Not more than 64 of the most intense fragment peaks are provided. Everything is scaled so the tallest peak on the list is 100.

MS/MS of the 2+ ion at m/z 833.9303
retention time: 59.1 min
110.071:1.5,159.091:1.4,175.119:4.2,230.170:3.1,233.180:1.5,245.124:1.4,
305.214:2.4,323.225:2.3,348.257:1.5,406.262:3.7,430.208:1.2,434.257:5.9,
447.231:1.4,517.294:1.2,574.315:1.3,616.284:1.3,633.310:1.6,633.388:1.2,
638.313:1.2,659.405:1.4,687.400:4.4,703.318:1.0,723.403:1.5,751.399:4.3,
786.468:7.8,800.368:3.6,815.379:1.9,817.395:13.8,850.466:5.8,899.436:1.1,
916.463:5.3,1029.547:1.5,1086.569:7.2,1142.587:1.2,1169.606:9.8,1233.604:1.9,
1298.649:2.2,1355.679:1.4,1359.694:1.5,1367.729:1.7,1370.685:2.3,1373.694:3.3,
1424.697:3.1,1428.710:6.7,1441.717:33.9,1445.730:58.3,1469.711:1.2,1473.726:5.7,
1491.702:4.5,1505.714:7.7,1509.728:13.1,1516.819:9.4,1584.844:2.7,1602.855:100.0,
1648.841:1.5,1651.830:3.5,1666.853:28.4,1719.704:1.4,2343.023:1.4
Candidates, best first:
* [+304.2071]-EM[+15.9949]GIVPSWGGASR	very strong
Modifications: a TMTpro tag on the N-terminus and oxidation on M2; Intensity explained: 31%; Source protein: Ethylmalonyl-CoA decarboxylase (Echdc1, Q6AYG5); Location: 178-190; Protein's organism: Rattus norvegicus; Order taken from the database: P6-S7, G9-S12
Assignments:
110.071:1.5 [none],159.091:1.4 [imm(W)],175.119:4.2 [y1],230.170:3.1 [none],233.180:1.5 [none],245.124:1.4 [y2-NH3],
305.214:2.4 [cleaved tag],323.225:2.3 [none],348.257:1.5 [none],406.262:3.7 [a1],430.208:1.2 [y5-NH3],434.257:5.9 [b1],
447.231:1.4 [y5],517.294:1.2 [b2-CH4SO],574.315:1.3 [b3-CH4SO],616.284:1.3 [y6-NH3],633.310:1.6 [y6],633.388:1.2 [none],
638.313:1.2 [b3],659.405:1.4 [none],687.400:4.4 [b4-CH4SO],703.318:1.0 [y7-NH3],723.403:1.5 [a4],751.399:4.3 [b4],
786.468:7.8 [b5-CH4SO],800.368:3.6 [y8-NH3],815.379:1.9 [none],817.395:13.8 [y8],850.466:5.8 [b5],899.436:1.1 [y9-NH3],
916.463:5.3 [y9],1029.547:1.5 [y10],1086.569:7.2 [y11],1142.587:1.2 [none],1169.606:9.8 [y12-CH4SO],1233.604:1.9 [y12],
1298.649:2.2 [none],1355.679:1.4 [none],1359.694:1.5 [none],1367.729:1.7 [none],1370.685:2.3 [none],1373.694:3.3 [none],
1424.697:3.1 [none],1428.710:6.7 [none],1441.717:33.9 [none],1445.730:58.3 [none],1469.711:1.2 [none],1473.726:5.7 [none],
1491.702:4.5 [none],1505.714:7.7 [none],1509.728:13.1 [none],1516.819:9.4 [none],1584.844:2.7 [none],1602.855:100.0 [none],
1648.841:1.5 [none],1651.830:3.5 [none],1666.853:28.4 [p],1719.704:1.4 [none],2343.023:1.4 [none]

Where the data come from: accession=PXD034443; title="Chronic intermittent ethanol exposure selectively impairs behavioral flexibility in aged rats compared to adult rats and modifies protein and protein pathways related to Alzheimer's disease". Material from Rattus norvegicus was analysed. Conditions of this sample: material: hippocampus; time: aged (70 weeks old at start); tmt mix: ethanol gavage and water gavage rats; fraction: 1. Protease: trypsin. Run on Q Exactive HF.